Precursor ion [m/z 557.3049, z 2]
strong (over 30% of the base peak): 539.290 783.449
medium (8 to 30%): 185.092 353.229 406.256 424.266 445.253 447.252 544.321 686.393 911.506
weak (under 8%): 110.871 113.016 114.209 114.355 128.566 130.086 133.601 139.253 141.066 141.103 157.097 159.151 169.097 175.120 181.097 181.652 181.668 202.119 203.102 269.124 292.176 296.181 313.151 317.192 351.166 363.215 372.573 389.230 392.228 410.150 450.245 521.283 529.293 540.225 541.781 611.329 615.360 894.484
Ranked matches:
  TTQPAAVQAAR | 99%
Molecular formula: C46H80N16O16 | Mass error: +1.3 ppm | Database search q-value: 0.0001 | Protein: Uncharacterized protein Rv2077c (Rv2077c, P9WLL1) | Protein positions: 118-128 | Species: Mycobacterium tuberculosis | Observed mass: 1112.595 Da | Order not fixed by the main ion series: none
Explained peaks: [(141.103, "int PA-CO"), (169.097, "int PA"), (175.120, "y1"), (185.092, "b2-H2O"), (203.102, "b2"), (313.151, "b3-H2O"), (317.192, "y3"), (392.228, "y8++"), (445.253, "y4"), (544.321, "y5"), (615.360, "y6"), (686.393, "y7"), (783.449, "y8"), (894.484, "y9-NH3"), (911.506, "y9")]

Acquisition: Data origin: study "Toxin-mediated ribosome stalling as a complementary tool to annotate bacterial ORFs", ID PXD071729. The sample was sourced from Mycobacterium tuberculosis H37Rv. Proteolysis: trypsin. The instrument in this experiment was Orbitrap Eclipse.